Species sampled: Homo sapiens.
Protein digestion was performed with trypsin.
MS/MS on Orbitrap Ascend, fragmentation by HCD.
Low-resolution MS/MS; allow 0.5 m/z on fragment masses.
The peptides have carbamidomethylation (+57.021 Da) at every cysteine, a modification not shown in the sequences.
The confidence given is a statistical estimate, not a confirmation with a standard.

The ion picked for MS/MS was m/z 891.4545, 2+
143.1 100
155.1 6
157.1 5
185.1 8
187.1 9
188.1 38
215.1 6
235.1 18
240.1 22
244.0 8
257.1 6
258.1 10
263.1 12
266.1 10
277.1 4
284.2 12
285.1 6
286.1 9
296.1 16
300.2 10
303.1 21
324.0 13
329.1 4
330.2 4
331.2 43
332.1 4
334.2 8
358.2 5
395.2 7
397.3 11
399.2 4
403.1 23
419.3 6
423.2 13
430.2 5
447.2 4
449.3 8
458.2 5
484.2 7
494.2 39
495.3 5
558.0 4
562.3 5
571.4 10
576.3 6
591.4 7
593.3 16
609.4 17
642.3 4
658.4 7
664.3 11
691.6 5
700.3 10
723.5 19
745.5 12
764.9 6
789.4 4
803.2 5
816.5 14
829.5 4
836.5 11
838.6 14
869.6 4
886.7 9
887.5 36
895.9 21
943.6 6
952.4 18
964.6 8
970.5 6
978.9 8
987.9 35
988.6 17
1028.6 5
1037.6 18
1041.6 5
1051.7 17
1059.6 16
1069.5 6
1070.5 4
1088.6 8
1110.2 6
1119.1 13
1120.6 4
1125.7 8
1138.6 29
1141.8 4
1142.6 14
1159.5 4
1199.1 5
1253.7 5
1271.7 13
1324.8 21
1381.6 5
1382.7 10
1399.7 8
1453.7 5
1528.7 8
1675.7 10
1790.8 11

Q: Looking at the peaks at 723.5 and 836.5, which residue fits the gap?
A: gap=113.0; residue=leucine or isoleucine (L/I); residue mass=113.1

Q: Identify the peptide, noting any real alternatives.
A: TLNEWSSQINPDLVR[Label:13C(6)15N(4)] (0.99)

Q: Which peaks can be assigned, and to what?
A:
* 185.1 = y1
* 284.2 = y2
* 397.3 = y3
* 609.4 = y5
* 723.5 = y6
* 836.5 = y7
* 964.6 = y8
* 1051.7 = y9
* 1138.6 = y10
* 1324.8 = y11
* 1453.7 = y12
* 215.1 = b2
* 329.1 = b3
* 458.2 = b4
* 1059.6 = b9
* 591.4 = y5-H2O
* 1120.6 = y10-H2O
* 1041.6 = b9-H2O
* 1253.7 = b11-NH3
* 187.1 = a2
* 430.2 = a4